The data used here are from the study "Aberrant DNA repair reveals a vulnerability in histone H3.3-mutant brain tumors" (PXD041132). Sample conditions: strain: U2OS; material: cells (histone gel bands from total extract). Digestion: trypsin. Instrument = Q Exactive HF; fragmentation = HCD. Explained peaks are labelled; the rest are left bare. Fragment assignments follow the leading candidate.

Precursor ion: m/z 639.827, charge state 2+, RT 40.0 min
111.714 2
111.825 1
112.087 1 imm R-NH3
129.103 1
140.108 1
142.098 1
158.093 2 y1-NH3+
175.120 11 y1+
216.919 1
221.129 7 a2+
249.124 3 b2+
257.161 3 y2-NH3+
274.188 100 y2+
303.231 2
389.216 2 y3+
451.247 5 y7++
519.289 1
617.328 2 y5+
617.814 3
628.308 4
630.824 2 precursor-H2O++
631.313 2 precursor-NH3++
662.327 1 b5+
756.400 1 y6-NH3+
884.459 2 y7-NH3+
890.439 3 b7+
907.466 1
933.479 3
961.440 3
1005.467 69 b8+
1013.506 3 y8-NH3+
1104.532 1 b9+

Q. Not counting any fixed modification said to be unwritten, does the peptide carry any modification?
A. No, none to report.

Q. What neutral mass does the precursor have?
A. 1277.639 Da, which is the difference m/z − 1.00728 multiplied by 2.

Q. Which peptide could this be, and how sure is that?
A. TFEQRVEDVR
ID confidence: high

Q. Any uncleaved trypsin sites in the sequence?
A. Yes; the enzyme missed 1, after R5.

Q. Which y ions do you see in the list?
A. y1, y2, y3, y5 and y7.